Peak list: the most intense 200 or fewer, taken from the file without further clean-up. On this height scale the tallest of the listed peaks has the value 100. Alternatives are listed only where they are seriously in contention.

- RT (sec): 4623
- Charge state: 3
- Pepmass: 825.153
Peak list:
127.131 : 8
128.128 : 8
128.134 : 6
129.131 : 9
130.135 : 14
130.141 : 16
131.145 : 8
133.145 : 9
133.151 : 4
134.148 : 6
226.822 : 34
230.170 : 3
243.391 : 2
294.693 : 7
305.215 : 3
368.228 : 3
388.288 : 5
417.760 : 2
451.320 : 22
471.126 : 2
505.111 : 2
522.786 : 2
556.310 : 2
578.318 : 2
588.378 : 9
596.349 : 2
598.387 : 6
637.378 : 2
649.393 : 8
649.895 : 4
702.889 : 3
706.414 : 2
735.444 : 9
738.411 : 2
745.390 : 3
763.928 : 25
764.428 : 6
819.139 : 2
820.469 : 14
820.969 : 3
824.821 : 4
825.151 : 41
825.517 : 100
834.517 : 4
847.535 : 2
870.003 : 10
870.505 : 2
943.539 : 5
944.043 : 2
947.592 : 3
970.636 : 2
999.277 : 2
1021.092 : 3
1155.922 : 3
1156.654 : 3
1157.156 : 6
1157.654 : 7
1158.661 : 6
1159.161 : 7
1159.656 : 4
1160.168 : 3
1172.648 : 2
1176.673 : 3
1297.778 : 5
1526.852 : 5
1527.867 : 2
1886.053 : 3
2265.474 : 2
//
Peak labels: 451.32 (y1 +K(+304.21)); 588.38 (y2 +H); 294.69 (y2^2+); 735.44 (y3 +F); 368.23 (y3^2+); 834.52 (y4 +V); 417.76 (y4^2+); 947.59 (y5 +I); 1176.67 (y8 +GGD); 702.89 (y10^2+ +LD); 738.41 (y11^2+ +A); 1297.78 (b9); 649.39 (b9^2+); 706.41 (b11^2+ +GG); 1526.85 (b12 +D); 763.93 (b12^2+); 820.47 (b13^2+ +I); 870.00 (b14^2+ +V); 1886.05 (b15 +F); 943.54 (b15^2+); 825.15 (prec^3+); 305.22 (intact tag); 127.13 (reporter ion); 128.13 (reporter ion); 128.13 (reporter ion); 129.13 (reporter ion); 130.14 (reporter ion); 130.14 (reporter ion); 131.15 (reporter ion); 133.15 (reporter ion); 133.15 (reporter ion); 134.15 (reporter ion); 649.90 (b9^2+ isotope); 764.43 (b12^2+ isotope); 820.97 (b13^2+ isotope); 870.51 (b14^2+ isotope); 944.04 (b15^2+ isotope); 1527.87 (b12 isotope)
Peptide matches:
* (+304.21)-EIRPVVALDGGDIVFHK(+304.21) (0.99)
Formula: C101[13C]14H187N25[15N]4O30
Theoretical neutral mass: 2472.4350 Da
Explained intensity: 57%
Protein: NifU related protein (Bd2341, Q6MKP7)
Species: Bdellovibrio bacteriovorus
Order taken from the database: E1-V6, L8-D9

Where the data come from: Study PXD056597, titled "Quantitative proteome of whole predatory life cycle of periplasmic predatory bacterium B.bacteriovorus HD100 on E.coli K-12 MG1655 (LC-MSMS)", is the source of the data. The sample was sourced from Bdellovibrio bacteriovorus HD100. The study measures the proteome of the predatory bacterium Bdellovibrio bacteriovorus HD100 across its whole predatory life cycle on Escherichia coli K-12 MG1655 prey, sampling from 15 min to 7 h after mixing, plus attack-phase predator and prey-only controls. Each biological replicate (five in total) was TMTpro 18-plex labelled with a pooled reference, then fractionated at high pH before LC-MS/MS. Sample conditions: strain: HD100 and K-12 MG1655; material: cell pellet; genotype: wild type; medium: Ca/HEPES buffer. Proteolysis: trypsin. Note that the instrument was Orbitrap Fusion Lumos.